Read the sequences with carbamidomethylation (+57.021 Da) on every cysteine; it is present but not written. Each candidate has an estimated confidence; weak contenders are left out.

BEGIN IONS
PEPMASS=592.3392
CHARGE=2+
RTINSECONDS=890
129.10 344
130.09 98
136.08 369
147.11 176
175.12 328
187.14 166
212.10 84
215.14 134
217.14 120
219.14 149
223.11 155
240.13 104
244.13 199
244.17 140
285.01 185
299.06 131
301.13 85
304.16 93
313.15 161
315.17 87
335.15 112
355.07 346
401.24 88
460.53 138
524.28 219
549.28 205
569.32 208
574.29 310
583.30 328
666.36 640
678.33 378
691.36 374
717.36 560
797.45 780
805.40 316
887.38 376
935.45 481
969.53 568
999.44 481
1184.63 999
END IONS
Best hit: TLTAHLTEVAK, 0.90
Chemical formula: C52H90N14O17
Calculated monoisotopic mass: 1182.6608 Da
Explained intensity: 22%
Bonds covered: 4 of 10
Taxon: Chlamydomonas reinhardtii
Observed mass: 1182.664 Da
Residues the ladder does not order: T1-L2, T3-A4, L6-A10
Fragment ions: y1 at 147.11, y7 at 797.45, y9 at 969.53, b2 at 215.14, b5 at 524.28, y1-18 at 129.10, y1-17 at 130.09, a2 at 187.14

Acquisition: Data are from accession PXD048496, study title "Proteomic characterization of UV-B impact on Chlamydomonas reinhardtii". Species of origin: Chlamydomonas reinhardtii. Conditions of this sample: material: cells, membrane-enriched pellet; treatment: control (UV-B blocked); time: 16 h; medium: High Salt Medium. Protease: trypsin. Instrument: Q Exactive HF.